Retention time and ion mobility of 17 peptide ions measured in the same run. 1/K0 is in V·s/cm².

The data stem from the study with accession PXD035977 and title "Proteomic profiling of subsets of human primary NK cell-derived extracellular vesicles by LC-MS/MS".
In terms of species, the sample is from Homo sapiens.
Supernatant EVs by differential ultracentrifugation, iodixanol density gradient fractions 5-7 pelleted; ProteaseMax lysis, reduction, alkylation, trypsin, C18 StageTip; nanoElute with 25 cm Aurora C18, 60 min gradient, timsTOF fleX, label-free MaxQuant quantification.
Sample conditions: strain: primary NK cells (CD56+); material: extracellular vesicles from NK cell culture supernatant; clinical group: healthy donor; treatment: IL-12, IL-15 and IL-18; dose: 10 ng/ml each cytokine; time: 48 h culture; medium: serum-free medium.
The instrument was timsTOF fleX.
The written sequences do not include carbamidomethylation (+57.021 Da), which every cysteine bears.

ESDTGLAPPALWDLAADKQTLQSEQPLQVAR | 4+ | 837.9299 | 48.4 min | 1.053
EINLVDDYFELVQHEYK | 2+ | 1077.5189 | 51.7 min | 1.246
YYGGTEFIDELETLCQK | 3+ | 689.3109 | 48.6 min | 0.909
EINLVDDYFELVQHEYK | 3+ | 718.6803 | 51.7 min | 0.952
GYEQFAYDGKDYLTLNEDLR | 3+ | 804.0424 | 36.9 min | 1.043
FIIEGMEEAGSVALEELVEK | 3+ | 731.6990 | 59.1 min | 1.025
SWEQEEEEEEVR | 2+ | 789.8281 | 17.3 min | 0.998
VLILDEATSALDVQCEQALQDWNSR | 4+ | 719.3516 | 53.9 min | 0.989
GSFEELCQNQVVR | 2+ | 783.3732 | 22.7 min | 1.023
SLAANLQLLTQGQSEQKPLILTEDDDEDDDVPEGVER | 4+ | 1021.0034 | 45.4 min | 1.144
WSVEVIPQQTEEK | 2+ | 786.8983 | 28.3 min | 1.035
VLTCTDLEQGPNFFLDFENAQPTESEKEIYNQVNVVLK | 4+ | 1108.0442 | 57.1 min | 1.172
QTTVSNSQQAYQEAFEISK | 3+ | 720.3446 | 26.7 min | 0.939
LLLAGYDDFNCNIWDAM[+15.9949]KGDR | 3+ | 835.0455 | 41.5 min | 0.976
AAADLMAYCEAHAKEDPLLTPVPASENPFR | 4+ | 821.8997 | 39.7 min | 1.060
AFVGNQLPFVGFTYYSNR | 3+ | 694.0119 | 49.3 min | 0.979
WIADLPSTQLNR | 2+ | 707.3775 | 31.3 min | 0.996